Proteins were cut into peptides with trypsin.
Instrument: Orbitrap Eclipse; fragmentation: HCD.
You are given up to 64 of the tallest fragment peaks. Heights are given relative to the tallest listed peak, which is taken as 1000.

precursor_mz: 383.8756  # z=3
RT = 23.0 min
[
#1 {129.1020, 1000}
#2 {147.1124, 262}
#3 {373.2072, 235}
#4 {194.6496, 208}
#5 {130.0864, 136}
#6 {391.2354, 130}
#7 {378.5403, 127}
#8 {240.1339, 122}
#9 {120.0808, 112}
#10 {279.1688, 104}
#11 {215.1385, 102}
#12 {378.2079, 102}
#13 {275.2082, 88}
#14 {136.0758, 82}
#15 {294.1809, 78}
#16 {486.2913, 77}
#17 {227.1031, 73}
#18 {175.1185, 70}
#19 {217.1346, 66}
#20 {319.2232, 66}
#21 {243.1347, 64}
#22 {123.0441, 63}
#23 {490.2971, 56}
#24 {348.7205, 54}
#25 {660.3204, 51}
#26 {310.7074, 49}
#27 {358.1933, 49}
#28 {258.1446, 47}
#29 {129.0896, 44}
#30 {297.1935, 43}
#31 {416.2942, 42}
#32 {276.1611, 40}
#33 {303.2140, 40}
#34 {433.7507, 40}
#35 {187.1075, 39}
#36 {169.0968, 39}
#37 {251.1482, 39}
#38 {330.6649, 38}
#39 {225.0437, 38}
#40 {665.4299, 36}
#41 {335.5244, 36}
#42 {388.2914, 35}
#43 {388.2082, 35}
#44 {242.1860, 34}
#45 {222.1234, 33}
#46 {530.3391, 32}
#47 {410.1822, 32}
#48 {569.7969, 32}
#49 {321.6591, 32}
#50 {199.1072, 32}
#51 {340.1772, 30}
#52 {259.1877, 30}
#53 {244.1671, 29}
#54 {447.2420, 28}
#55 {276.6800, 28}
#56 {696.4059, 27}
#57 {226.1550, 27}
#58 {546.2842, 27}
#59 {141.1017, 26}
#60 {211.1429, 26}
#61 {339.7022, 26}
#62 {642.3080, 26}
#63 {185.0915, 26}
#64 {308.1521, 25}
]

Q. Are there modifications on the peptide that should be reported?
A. None to report.

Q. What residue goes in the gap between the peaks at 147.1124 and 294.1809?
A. gap=147.0685; residue=phenylalanine (F); residue mass=147.0684

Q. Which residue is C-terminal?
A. K (lysine).

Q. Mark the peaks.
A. 147.1124 (y1 +K), 294.1809 (y2 +F), 391.2354 (y3 +P), 490.2971 (y4 +V), 251.1482 (b2 +LH), 388.2082 (b3 +H), 546.2842 (b5 +GT), 660.3204 (b6 +N), 330.6649 (b6++), 129.1020 (y1-H2O), 130.0864 (y1-NH3), 642.3080 (b6-H2O), 321.6591 (b6-H2O++), 378.2079 (prec-NH3+++), 120.0808 (immonium F), 378.5403 (prec-NH3+++ iso1)

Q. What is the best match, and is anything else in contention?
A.
#1 LHHGTNVPFK	high

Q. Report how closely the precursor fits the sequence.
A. The calculated value is m/z 383.8770, and the resulting error is -3.6 ppm.

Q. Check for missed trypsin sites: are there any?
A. Missed cleavages: none.

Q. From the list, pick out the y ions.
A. y1, y2, y3 and y4.